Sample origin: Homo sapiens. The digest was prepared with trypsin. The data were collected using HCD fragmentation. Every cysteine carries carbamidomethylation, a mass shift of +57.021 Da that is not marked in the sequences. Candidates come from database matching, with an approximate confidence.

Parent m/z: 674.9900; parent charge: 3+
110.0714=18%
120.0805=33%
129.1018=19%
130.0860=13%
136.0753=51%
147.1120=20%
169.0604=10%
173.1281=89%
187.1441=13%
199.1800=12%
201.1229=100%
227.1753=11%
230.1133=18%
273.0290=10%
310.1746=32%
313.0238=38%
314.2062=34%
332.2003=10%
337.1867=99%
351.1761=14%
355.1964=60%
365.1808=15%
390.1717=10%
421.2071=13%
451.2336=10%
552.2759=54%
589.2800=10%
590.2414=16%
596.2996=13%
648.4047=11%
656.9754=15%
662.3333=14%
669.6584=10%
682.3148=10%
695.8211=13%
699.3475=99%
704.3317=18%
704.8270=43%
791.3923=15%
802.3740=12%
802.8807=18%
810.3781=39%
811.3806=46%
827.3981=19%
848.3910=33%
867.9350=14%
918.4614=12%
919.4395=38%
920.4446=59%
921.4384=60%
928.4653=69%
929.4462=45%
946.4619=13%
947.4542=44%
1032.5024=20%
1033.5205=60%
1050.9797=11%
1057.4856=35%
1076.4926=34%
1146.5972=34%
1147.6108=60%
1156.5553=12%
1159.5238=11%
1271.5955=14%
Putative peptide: EGTINVHDVETQFNQYK isolated at M+1
Confidence: highly likely
Mods: none | Formula: C88H132N24O31 | Calculated monoisotopic mass: 2020.9490 Da | Protein match: Mucin-1 (MUC1, P15941) | Protein positions: 1109-1125 | Order not shown by the fragments: E1-G2, N5-V6, N14-Q15
Peaks accounted for:
- 110.0714: imm. H
- 120.0805: imm. F
- 129.1018: y1-H2O
- 130.0860: y1-NH3
- 136.0753: imm. Y
- 147.1120: y1
- 169.0604: b2-H2O
- 230.1133: internal TQ
- 310.1746: y2
- 351.1761: internal NVH
- 421.2071: y3-NH3
- 552.2759: y4
- 589.2800: b11-H2O²⁺
- 596.2996: b6-H2O
- 682.3148: y5-NH3
- 695.8211: y11-H2O²⁺
- 699.3475: y5
- 704.8270: y11²⁺
- 802.3740: y13-H2O²⁺
- 802.8807: y13-NH3²⁺
- 810.3781: y6-NH3
- 811.3806: y13²⁺
- 827.3981: y6
- 848.3910: b8-H2O
- 867.9350: y14²⁺
- 918.4614: y15²⁺
- 928.4653: y7
- 947.4542: b9-H2O
- 1057.4856: y8
- 1076.4926: b10-H2O
- 1156.5553: y9
- 1271.5955: y10